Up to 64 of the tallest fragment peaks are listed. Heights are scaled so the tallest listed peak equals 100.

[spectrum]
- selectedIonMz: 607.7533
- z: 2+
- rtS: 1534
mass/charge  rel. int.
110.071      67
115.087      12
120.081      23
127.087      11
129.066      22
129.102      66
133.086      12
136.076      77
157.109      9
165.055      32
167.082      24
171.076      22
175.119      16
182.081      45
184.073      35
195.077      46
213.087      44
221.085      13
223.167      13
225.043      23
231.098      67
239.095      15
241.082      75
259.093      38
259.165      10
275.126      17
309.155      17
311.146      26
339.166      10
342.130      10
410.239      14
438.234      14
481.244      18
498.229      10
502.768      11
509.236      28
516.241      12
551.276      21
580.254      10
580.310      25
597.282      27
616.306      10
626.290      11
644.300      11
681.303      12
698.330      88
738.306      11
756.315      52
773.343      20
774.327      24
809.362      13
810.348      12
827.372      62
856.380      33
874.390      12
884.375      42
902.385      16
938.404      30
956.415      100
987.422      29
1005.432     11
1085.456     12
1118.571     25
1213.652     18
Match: EEEETRQMY (0.99)
Error: -0.1 ppm | Explained intensity: 47% | Protein match: Inner nuclear membrane protein Man1 (LEMD3, Q9Y2U8) | Measured neutral mass: 1213.492 Da
Ions assigned:
136.076 → imm. Y
182.081 → y1
231.098 → a2
241.082 → b2-H2O
259.093 → b2
516.241 → int. EETR
580.254 → y4-NH3
597.282 → y4
681.303 → y5-NH3
698.330 → y5
756.315 → b6-H2O
774.327 → b6
809.362 → y6-H2O
810.348 → y6-NH3
827.372 → y6
874.390 → a7
884.375 → b7-H2O
902.385 → b7
938.404 → y7-H2O
956.415 → y7
1085.456 → y8

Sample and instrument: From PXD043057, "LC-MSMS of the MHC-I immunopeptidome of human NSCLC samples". Material from Homo sapiens was analysed. No protease step here; the peptides were measured undigested. Mass spectrometer used: orbitrap.